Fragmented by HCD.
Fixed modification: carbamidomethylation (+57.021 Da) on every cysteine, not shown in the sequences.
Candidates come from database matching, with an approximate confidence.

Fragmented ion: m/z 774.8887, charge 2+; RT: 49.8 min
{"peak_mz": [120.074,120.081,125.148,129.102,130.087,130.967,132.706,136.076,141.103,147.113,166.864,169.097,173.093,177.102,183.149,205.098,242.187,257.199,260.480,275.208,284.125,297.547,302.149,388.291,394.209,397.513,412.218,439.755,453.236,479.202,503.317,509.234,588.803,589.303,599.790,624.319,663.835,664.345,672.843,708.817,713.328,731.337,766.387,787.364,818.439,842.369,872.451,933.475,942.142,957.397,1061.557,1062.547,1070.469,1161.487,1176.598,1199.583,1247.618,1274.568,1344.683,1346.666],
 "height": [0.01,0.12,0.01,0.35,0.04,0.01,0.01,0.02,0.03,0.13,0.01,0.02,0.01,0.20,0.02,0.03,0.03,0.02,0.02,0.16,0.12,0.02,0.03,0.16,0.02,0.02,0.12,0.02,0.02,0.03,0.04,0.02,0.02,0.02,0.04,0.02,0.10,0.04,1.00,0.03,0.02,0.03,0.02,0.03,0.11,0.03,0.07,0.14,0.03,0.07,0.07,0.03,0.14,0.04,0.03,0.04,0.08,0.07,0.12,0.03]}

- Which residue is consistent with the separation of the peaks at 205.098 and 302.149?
  It works out to 97.051, which fits proline (P) (residue mass 97.053).

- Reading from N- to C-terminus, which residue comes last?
  K (lysine).

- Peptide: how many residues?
  It contains 13 residues.

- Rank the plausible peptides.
  #1 GFPADKDWEDIKK, 0.99

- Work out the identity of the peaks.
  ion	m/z
y11++	672.843
y1-H2O+	129.102
a2+	177.102
y3+	388.291
y2+	275.208
y7+	933.475
y1+	147.113
int PADK	412.218
y11+	1344.683
imm(F)	120.081
int PAD	284.125
y6+	818.439
y11-H2O++	663.835
y10+	1247.618
y8+	1061.557
b11+	1274.568
b10+	1161.487
y4+	503.317
y1-NH3+	130.087
b7+	731.337
y9+	1176.598
b2+	205.098
int IK	242.187
b3+	302.149
int PA-CO	141.103
b7-H2O+	713.328
y10++	624.319
y9++ isotope	589.303
y9++	588.803
parent-NH3++	766.387
int PA	169.097
y2-H2O+	257.199

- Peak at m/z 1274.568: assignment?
  The signal at m/z 1274.568 corresponds to b11+, namely the first 11 residues (GFPADKDWEDI), charge 1+.

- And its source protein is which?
  Cyclin-dependent kinase 8 (CDK8, P49336), residues 260 to 272.